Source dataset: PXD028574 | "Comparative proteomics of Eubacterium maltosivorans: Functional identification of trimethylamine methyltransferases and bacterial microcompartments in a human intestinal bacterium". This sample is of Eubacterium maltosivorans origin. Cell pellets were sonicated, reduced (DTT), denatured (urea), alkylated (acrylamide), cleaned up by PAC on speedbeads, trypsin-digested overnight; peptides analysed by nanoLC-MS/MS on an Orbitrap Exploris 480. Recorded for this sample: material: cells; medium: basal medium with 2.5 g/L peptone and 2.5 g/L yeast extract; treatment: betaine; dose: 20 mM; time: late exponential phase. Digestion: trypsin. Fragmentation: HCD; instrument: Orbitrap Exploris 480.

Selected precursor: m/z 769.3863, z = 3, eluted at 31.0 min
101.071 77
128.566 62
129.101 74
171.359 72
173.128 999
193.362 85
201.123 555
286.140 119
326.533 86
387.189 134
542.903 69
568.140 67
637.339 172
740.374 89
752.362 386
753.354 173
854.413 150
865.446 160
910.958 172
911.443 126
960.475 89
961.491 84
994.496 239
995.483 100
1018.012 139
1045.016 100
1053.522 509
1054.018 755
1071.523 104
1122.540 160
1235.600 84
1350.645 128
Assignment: TVADVLNDKDIQEIDYEAVR
P(correct): 99%
Also possible: none close
PTMs: none
Elemental formula: C99H160N26O37
Calculated monoisotopic mass: 2305.1438 Da
Precursor mass error: -2.9 ppm
Share of listed intensity explained: 81%
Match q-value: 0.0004
Source protein: Ferredoxin (CPZ25_017175, A0A4V1GME3)
Position in protein: 433-452
Assigned peaks:
a2	173.128
y18^2+i	1054.018
b2	201.123
y18^2	1053.522
y6	752.362
y8	994.496
y15^2	910.958
y5	637.339
y7	865.446
y9	1122.540
y14^2	854.413
y17^2	1018.012
b4	387.189
y11	1350.645
int VAD	286.140
b10	1071.523
y18-NH3^2	1045.016
y16^2	960.475
Q immonium	101.071